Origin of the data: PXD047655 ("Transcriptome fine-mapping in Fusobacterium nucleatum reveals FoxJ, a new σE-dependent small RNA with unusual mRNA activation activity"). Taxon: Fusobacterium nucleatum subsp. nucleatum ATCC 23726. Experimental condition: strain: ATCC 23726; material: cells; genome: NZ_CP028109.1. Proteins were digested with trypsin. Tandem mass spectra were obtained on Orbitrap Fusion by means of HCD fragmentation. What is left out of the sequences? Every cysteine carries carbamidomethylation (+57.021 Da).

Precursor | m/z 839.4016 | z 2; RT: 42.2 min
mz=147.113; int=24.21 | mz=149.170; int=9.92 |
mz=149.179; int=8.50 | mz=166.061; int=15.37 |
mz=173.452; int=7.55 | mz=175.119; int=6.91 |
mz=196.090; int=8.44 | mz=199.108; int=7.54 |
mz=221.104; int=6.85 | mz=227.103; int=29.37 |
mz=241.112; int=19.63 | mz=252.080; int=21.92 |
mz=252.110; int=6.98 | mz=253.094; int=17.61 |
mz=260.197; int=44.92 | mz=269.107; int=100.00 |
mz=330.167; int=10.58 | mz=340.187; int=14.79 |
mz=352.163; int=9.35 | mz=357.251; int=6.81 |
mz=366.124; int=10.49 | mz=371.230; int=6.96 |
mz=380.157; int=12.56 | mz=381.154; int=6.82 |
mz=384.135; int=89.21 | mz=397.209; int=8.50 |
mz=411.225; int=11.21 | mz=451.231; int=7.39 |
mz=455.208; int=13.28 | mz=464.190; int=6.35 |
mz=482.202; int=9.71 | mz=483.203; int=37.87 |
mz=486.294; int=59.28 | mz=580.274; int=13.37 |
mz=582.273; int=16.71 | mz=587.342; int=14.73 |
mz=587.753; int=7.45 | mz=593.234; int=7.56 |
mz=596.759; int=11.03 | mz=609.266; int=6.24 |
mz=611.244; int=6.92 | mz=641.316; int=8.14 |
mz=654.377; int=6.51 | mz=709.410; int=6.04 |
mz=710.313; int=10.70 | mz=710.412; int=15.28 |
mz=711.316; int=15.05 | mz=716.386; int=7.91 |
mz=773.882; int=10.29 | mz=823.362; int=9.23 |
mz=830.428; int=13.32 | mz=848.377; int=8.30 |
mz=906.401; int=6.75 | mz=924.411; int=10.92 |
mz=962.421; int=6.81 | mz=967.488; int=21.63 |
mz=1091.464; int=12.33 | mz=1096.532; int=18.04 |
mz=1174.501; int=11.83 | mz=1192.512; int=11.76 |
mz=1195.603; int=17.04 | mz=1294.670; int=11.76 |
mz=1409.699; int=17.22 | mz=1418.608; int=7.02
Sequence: MHDVVEHNETPELK - very strong, 99%
PTMs: none | Backbone bonds with an ion: 12 of 13 | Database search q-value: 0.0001 | Taxon: Fusobacterium nucleatum | Stretches of unproven order: P11-E12
Explained peaks:
b2+	269.107
b3+	384.135
y4+	486.294
y2+	260.197
b4+	483.203
int PE	227.103
y1+	147.113
y8+	967.488
a2+	241.112
y9+	1096.532
int HD	253.094
y12+	1409.699
y10+	1195.603
b5+	582.273
b6+	711.316
int PEL	340.187
y5+	587.342
y7+	830.428
a4+	455.208
b9+	1091.464
b10-H2O+	1174.501
y11+	1294.670
b10+	1192.512
b10++	596.759
b3-H2O+	366.124
y13++	773.882
int HNET	482.202
int HDV	352.163
b7+	848.377
y6+	716.386
int TP	199.108
b10-H2O++	587.753
int HDVV	451.231
b12+	1418.608
int HN	252.110
y3-H2O+	371.230
int EHN	381.154
b8+	962.421